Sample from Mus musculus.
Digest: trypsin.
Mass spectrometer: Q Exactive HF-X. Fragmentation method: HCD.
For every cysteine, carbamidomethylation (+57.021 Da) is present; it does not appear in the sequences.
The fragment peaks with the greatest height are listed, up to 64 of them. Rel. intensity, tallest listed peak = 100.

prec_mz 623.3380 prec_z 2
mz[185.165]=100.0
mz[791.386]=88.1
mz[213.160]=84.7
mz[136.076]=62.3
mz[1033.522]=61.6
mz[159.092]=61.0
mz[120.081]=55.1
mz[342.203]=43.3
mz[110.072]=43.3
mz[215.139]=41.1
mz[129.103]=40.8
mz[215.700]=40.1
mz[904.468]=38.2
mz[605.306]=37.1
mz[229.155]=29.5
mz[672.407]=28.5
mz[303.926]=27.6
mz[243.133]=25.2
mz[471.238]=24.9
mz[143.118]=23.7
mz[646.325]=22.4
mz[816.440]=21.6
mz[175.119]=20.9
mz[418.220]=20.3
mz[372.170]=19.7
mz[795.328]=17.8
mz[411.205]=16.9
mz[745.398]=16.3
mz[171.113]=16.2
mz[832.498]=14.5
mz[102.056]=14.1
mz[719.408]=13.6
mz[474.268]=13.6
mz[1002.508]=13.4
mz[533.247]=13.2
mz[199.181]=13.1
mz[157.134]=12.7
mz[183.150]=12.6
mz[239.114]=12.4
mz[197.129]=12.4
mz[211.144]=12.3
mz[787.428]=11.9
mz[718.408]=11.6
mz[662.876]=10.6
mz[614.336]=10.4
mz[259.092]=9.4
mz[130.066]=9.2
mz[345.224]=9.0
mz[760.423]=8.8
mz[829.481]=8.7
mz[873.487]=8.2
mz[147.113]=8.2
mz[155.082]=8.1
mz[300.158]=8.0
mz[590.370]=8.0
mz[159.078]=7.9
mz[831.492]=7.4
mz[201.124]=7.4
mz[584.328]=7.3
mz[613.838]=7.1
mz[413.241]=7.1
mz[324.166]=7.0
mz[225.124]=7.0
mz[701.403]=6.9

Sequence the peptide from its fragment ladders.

Precursor m/z 623.3380, charge 2+, neutral mass 1244.661 Da.

y ladder from the C-terminus, baseline water + proton = 19.018:
y1 175.119: +156.101 = R
y3 345.224: +170.105 = a gap, perhaps A + V, or G + L/I
y4 474.268: +129.044 = E
y5 605.306: +131.038 = M
y6 791.386: +186.080 = W
y7 904.468: +113.082 = L/I
y8 1033.522: +129.054 = E
What is left from the last y ion to MH+: 212.15 = a gap, perhaps L/I + V

b ions read from the N-terminal end; the starting point is a proton (1.007):
b2 213.160: +212.153 = a gap, perhaps L/I + V
b3 342.203: +129.043 = E

Sequence with mass gaps: [212.153 Da]ELWME[170.105 Da]R. L is written for L/I.

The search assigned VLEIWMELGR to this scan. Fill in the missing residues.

VL accounts for the 212.153 gap (calc. 212.152).
LG accounts for the 170.105 gap (calc. 170.106).
Peptide mass: 1244.659 Da (calculated).

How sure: 99%
Marked peaks: 175.119: y1; 345.224: y3; 474.268: y4; 605.306: y5; 791.386: y6; 904.468: y7; 1033.522: y8; 213.160: b2; 342.203: b3; 185.165: a2; 614.336: parent-18^2; 300.158: ELG internal; 102.056: immonium E; 159.092: immonium W